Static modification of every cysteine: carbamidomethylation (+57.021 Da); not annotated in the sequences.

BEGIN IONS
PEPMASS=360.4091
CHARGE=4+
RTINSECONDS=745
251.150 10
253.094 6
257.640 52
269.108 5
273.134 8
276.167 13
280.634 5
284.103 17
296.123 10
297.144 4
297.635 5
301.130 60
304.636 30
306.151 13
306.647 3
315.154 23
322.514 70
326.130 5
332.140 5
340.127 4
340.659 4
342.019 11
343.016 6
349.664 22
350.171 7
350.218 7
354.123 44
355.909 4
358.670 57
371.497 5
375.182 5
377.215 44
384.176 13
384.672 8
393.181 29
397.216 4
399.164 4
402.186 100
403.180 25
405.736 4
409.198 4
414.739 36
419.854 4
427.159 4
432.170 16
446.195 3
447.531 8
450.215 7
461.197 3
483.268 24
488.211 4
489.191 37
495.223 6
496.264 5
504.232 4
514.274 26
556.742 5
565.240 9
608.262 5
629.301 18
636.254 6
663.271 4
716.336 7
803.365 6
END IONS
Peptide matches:
  YHMGFSSDHTTR, probability 99%
Molecular formula: C61H87N19O20S
Precursor error: -1.6 ppm
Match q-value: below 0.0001
Protein match: oxoglutarate dehydrogenase (succinyl-transferring) (sucA, Q1CZK3)
Position in protein: 313-324
Observed mass: 1437.607 Da
Residues the ladder does not order: Y1-H2, T11-R12
Peak assignments: 276.17 y2, 377.22 y3, 514.27 y4, 257.64 y4^2, 629.30 y5, 315.15 y5^2, 716.34 y6, 358.67 y6^2, 803.37 y7, 402.19 y7^2, 504.23 y9^2, 301.13 b2, 432.17 b3, 489.19 b4, 496.26 y4-H2O, 306.15 y5-H2O^2, 349.66 y6-H2O^2, 393.18 y7-H2O^2, 495.22 y9-H2O^2, 273.13 a2, 461.20 a4, 355.91 precursor-H2O^4, 253.09 internal DH, 269.11 internal HM, 326.13 internal HMG, 340.13 internal SDH, 427.16 internal SSDH

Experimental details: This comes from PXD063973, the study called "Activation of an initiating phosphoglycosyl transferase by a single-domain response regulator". Species: Myxococcus xanthus DK 1622. Experimental condition: strain: DK1622 background; material: cells. Peptides were produced with trypsin as the protease. How were the spectra acquired? On Orbitrap Exploris 480, using HCD.